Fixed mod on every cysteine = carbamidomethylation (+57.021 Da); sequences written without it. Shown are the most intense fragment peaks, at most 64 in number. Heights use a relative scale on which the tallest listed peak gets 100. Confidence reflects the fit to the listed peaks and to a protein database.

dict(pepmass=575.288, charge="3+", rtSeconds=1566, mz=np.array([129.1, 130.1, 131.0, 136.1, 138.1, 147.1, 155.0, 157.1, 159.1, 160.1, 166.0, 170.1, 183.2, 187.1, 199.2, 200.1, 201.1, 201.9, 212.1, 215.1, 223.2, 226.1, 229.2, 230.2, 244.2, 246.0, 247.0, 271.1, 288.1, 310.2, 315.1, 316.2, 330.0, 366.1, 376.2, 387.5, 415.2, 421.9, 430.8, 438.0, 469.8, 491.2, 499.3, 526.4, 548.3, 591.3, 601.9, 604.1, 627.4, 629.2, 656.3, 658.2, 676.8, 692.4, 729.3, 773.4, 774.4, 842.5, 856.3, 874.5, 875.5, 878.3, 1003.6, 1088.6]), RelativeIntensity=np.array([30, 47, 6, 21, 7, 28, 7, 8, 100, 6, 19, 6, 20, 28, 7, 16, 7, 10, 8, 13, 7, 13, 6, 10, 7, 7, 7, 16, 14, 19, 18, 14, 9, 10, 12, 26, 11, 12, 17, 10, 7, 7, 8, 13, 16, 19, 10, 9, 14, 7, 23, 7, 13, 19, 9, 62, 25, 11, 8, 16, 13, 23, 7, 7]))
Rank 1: AQDASYTLTPQGDKTK (prob. 99%)
PTMs: none
Elemental formula: C73H118N20O28
Explained intensity: 32%
Protein match: Cyclase/dehydrase (MSMEI_5584, I7GFP2)
Ion assignments: [(129.1, "y_1-H2O"), (130.1, "y_1-NH3"), (136.1, "immonium Y"), (147.1, "y_1"), (200.1, "b_2"), (315.1, "b_3"), (376.2, "y_3"), (438.0, "y_8(2+)"), (491.2, "y_4"), (548.3, "y_5"), (773.4, "y_7"), (774.4, "y_7 iso1"), (874.5, "y_8"), (1088.6, "y_10")]

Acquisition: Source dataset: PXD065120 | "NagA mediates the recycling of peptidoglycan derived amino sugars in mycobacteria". The sample comes from Mycolicibacterium smegmatis. Conditions of this sample: material: whole cells; medium: Middlebrook 7H9; time: mid-exponential phase (OD600 0.8); genotype: wild type. The protein sample was treated with trypsin for digestion. Run on Orbitrap Fusion. Fragment masses are of low resolution, good to about 0.5 m/z.